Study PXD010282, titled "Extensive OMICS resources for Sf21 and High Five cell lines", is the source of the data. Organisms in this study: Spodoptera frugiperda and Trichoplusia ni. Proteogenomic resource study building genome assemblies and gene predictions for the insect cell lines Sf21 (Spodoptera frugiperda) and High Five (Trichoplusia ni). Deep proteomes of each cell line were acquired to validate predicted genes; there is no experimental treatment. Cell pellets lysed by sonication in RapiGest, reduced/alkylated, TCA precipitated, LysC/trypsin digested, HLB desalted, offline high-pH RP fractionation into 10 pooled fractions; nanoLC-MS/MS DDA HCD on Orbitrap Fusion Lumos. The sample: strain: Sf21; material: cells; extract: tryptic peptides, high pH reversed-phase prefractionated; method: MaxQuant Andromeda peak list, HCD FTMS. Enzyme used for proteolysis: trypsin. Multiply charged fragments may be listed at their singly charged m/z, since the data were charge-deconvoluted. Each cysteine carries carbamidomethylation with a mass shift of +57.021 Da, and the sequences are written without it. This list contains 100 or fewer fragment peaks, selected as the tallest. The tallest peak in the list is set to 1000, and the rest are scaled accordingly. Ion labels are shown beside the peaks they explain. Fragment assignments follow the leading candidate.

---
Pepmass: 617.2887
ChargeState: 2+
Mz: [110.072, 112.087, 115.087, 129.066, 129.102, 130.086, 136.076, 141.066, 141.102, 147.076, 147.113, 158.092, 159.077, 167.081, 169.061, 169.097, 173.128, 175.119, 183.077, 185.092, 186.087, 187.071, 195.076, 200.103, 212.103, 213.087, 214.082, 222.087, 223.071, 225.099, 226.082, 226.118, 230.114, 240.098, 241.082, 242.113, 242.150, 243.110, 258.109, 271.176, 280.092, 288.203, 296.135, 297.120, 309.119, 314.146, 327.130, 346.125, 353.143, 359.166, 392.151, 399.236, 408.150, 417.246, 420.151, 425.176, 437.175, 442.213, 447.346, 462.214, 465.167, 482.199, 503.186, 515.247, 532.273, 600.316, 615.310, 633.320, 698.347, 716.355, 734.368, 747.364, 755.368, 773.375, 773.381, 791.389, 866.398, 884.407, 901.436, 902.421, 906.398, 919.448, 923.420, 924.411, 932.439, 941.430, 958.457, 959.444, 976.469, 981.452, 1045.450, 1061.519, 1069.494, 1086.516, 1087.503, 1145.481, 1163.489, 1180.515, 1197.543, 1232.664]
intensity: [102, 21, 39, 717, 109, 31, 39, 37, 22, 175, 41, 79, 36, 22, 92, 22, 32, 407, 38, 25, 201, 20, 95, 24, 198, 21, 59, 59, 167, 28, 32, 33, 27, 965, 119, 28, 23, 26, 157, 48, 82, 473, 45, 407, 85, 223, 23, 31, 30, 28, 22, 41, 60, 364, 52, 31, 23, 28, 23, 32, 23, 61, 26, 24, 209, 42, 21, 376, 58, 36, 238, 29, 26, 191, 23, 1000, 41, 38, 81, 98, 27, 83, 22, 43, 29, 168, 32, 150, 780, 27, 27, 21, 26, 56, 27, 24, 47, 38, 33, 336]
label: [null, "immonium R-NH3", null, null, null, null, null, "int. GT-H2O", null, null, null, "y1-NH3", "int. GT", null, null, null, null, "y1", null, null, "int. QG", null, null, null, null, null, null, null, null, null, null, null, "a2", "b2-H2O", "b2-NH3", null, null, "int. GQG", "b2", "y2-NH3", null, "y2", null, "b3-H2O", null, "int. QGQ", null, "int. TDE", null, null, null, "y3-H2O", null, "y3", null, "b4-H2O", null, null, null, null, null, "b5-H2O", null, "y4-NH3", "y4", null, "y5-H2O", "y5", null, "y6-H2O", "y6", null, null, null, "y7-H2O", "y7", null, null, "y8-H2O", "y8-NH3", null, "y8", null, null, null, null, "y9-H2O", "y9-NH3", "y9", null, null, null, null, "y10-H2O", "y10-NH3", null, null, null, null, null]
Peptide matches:
#1 EQGQGTTDELR 0.99
Monoisotopic mass: 1232.5633 Da
Explained intensity: 63%
Observed mass: 1232.563 Da
Order not fixed by the main ion series: E1-Q2